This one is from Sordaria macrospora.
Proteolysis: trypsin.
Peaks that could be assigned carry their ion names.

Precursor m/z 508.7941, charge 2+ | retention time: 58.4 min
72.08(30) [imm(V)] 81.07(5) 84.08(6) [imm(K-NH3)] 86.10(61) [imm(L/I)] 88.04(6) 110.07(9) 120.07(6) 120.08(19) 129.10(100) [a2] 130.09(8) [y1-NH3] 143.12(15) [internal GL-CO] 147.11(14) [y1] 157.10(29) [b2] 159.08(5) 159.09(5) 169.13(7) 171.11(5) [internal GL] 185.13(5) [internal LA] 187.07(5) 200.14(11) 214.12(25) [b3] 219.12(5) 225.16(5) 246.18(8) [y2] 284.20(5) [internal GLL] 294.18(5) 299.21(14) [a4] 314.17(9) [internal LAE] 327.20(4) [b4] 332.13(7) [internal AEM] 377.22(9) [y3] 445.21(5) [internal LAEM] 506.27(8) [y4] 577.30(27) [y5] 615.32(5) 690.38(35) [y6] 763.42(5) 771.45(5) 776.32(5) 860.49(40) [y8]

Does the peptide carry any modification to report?
No modification to report.

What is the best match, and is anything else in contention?
GVGLLAEMVK - 99%

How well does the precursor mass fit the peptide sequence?
Using the theoretical m/z of 508.7941, one obtains an error of 0.0 ppm.

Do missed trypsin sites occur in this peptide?
No missed sites.

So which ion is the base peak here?
At m/z 129.10 the ion is a2, which denotes the first 2 residues (GV), charge 1+, minus CO.

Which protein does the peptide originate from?
DCG1 protein (SMACR_06924, A0A8S8ZVU8), residues 252 to 261.